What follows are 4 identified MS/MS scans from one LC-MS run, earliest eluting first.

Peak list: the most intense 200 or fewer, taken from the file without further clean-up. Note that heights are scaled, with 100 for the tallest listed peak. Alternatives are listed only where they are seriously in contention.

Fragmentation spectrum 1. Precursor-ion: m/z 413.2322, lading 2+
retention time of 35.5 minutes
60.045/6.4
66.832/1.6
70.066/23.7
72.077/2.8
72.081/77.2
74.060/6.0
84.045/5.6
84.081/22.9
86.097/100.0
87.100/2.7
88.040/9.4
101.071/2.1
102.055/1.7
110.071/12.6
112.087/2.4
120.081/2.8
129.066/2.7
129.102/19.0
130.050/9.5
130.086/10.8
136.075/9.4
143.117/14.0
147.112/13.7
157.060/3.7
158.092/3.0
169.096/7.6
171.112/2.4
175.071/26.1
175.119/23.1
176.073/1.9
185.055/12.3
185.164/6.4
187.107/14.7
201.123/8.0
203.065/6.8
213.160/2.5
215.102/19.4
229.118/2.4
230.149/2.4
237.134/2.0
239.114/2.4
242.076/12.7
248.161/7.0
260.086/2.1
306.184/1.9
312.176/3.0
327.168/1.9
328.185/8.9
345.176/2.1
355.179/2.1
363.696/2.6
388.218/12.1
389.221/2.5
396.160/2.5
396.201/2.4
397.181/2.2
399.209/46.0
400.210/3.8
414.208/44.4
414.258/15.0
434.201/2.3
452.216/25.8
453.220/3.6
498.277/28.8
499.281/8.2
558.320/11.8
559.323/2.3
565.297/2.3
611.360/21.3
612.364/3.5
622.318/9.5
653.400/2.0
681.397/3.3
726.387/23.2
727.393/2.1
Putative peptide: VDLVSHR
Match confidence: confident
Identified fragments:
60.045,immonium S
72.081,immonium V
86.097,immonium L/I
87.100,immonium L/I iso1
88.040,immonium D
110.071,immonium H
112.087,immonium R-NH3
158.092,y1-NH3+
175.119,y1+
185.164,internal LV-CO
187.107,a2+
201.123,internal DL-CO
213.160,internal LV
215.102,b2+
229.118,internal DL
306.184,y5++
312.176,y2+
328.185,b3+
363.696,y6++
399.209,y3+
400.210,y3+ iso1
498.277,y4+
499.281,y4+ iso1
611.360,y5+
612.364,y5+ iso1
726.387,y6+
727.393,y6+ iso1
Probably mixed in: DSGIGM(+15.99)TK/2 at m/z 412.69, with y1+ 147.112, b2+ 203.065, y2+ 248.161, b3+ 260.086, y4+ 452.216, y5+ 565.297, y6+ 622.318

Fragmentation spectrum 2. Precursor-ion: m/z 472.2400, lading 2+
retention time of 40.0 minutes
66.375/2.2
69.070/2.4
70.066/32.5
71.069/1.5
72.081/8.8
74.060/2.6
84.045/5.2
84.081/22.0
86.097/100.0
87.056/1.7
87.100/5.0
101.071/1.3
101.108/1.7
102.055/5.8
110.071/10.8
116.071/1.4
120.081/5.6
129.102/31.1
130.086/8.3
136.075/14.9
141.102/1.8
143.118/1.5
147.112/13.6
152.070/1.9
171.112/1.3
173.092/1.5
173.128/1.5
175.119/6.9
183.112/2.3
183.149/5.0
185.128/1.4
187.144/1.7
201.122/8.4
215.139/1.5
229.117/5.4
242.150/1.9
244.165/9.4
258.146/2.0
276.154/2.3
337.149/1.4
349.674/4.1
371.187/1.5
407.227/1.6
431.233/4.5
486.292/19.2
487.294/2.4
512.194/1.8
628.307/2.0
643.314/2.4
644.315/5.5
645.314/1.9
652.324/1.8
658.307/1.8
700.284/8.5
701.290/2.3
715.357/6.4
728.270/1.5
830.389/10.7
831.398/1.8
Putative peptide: IDNDPIEK
Match confidence: confident
Identified fragments:
70.066,immonium P
71.069,immonium P iso1
84.045,immonium E-H2O
84.081,immonium K-NH3
86.097,immonium L/I
87.056,immonium N
87.100,immonium L/I iso1
101.108,immonium K
102.055,immonium E
129.102,y1-H2O+
130.086,y1-NH3+
147.112,y1+
201.122,a2+
229.117,b2+
258.146,y2-H2O+
276.154,y2+
349.674,y6-NH3++
486.292,y4+
487.294,y4+ iso1
715.357,y6+
830.389,y7+
831.398,y7+ iso1

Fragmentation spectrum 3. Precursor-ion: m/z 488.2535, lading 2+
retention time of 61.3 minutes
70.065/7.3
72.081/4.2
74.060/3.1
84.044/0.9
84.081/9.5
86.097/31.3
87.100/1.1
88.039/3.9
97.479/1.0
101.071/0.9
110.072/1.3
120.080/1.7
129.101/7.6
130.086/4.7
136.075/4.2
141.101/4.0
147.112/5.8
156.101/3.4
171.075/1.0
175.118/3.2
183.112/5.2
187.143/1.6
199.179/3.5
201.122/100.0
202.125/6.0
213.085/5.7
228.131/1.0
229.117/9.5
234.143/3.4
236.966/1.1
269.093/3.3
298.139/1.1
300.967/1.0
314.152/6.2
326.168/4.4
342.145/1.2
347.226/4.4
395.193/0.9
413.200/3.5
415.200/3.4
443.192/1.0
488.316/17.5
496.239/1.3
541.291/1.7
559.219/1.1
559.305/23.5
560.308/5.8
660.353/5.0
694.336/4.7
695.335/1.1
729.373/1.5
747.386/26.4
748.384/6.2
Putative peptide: DISTPDLSK
Match confidence: confident
Identified fragments:
70.065,immonium P
74.060,immonium T
84.081,immonium K-NH3
86.097,immonium L/I
87.100,immonium L/I iso1
88.039,a1+
129.101,y1-H2O+
130.086,y1-NH3+
147.112,y1+
201.122,a2+
202.125,a2+ iso1
213.085,internal PD
229.117,b2+
234.143,y2+
298.139,b3-H2O+
326.168,internal PDL
347.226,y3+
413.200,internal PDLS
496.239,b5-H2O+
541.291,y5-H2O+
559.305,y5+
560.308,y5+ iso1
660.353,y6+
729.373,y7-H2O+
747.386,y7+
748.384,y7+ iso1

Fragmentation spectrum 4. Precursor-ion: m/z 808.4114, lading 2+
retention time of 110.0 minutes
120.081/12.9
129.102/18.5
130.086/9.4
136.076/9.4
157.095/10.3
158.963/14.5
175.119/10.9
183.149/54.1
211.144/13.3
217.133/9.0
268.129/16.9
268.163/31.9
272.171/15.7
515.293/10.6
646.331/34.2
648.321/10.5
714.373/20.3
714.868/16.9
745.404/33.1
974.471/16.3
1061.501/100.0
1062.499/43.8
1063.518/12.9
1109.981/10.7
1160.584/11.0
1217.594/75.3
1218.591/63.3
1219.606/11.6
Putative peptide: TSPLGVSNDVMGSVPR
Match confidence: confident
Identified fragments:
175.119,y1+
183.149,internal PL-CO
211.144,internal PL
268.129,b3-H2O+
268.163,internal PLG
272.171,y2+
515.293,y5+
646.331,y6+
714.373,y14++
714.868,y14++ iso1
745.404,y7+
974.471,y9+
1061.501,y10+
1062.499,y10+ iso1
1160.584,y11+
1217.594,y12+
1218.591,y12+ iso1

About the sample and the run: The sample originates from Saccharomyces cerevisiae. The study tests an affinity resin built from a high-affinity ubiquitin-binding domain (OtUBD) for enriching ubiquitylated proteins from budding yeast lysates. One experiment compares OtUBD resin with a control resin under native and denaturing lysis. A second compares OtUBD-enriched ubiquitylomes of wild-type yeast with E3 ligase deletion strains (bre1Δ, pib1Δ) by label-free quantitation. Recorded for this sample: material: whole cell lysate, affinity pulldown eluate; medium: YPD; time: mid-exponential phase. Digestion protease: trypsin. The spectra were recorded on Q Exactive.